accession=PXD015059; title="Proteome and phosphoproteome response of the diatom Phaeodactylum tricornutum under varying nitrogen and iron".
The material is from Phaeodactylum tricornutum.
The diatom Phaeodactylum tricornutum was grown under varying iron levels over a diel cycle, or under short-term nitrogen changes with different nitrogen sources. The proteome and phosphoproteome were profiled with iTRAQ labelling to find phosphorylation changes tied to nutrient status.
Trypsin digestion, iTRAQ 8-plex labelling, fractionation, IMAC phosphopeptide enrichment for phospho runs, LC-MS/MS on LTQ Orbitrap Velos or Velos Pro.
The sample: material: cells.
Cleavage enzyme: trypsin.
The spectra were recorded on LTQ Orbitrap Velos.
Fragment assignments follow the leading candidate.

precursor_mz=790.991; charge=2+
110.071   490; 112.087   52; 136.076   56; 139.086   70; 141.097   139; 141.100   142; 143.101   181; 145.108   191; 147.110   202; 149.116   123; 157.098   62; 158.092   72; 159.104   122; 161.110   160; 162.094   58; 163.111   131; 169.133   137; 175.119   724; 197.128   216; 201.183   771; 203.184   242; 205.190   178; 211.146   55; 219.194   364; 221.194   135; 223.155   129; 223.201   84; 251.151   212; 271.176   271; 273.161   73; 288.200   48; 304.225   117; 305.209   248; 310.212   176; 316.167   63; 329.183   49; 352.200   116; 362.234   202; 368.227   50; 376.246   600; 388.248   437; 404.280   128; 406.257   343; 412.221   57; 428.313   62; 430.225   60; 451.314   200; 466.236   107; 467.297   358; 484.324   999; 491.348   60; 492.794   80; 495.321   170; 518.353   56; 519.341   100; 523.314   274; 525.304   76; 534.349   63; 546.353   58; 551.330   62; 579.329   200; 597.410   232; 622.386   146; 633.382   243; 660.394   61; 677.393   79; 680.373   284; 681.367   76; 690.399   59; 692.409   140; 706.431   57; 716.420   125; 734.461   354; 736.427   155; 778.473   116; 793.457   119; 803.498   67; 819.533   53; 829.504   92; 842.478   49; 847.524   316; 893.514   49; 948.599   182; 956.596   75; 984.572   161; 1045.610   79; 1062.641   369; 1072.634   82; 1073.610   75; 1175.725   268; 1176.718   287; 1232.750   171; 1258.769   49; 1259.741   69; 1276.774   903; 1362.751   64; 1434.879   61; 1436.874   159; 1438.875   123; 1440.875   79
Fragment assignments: 175.12 [y1 +R], 288.20 [y2 +I], 484.32 [y4 +PV], 597.41 [y5 +I], 734.46 [y6 +H], 948.60 [y8 +TI], 1062.64 [y9 +N], 1175.73 [y10 +I], 406.26 [b1 +[iTRAQ8plex]-T], 519.34 [b2 +I], 633.38 [b3 +N], 847.52 [b5 +TI], 984.57 [b6 +H], 492.79 [b6++], 158.09 [y1-NH3], 271.18 [y2-NH3], 467.30 [y4-NH3], 1045.61 [y9-NH3], 523.31 [y9-NH3++], 716.42 [b4-H2O], 829.50 [b5-H2O], 1176.72 [b8-H2O], 1276.77 [b9-NH3], 491.35 [a2], 169.13 [PV-CO internal], 197.13 [PV internal], 211.15 [IP internal], 223.16 [IH-CO internal], 251.15 [IH internal], 310.21 [IPV internal], 329.18 [INT internal], 352.20 [TIH internal], 110.07 [H immonium], 112.09 [R-NH3 immonium]
ID: [iTRAQ8plex]-TINTIHIPVIR (99%)
Formula: C65[13C]7H125N20[15N]O18; Monoisotopic mass: 1579.9717 Da; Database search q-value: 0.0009; From protein: SSD domain-containing protein (PHATR_46867, B5Y414); Residues whose order the peaks leave open: T4-I5, P8-V9